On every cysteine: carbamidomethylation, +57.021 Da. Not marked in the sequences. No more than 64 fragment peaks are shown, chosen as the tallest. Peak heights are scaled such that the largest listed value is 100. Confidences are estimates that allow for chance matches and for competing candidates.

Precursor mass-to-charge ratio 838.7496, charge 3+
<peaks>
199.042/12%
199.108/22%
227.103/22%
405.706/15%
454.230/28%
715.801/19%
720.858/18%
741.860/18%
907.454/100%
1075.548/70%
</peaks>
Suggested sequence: PEPTKKEENEVSAPAPPPEEPNK
Chance of being right: 60%
Not ruled out: anything else (prob. 40%)
Fragment matches: {"199.108": "a2", "227.103": "b2", "405.706": "y7²⁺", "454.230": "y8²⁺", "907.454": "y8", "1075.548": "y10"}

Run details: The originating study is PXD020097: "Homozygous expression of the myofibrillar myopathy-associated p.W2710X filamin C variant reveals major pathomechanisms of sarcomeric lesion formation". The sample is from Mus musculus. Laser microdissection of type I and II soleus fiber sarcoplasm; formic acid lysis, reduction/alkylation, tryptic digestion; ~200 ng peptides on UltiMate 3000 nano LC coupled to Q Exactive, label-free DDA; Mascot search, spectral counting. Conditions of this sample: material: soleus muscle fiber sarcoplasm, laser-microdissected; extract: tryptic digest. Digestion of the proteins employed trypsin. Mass spectrometer: Q Exactive.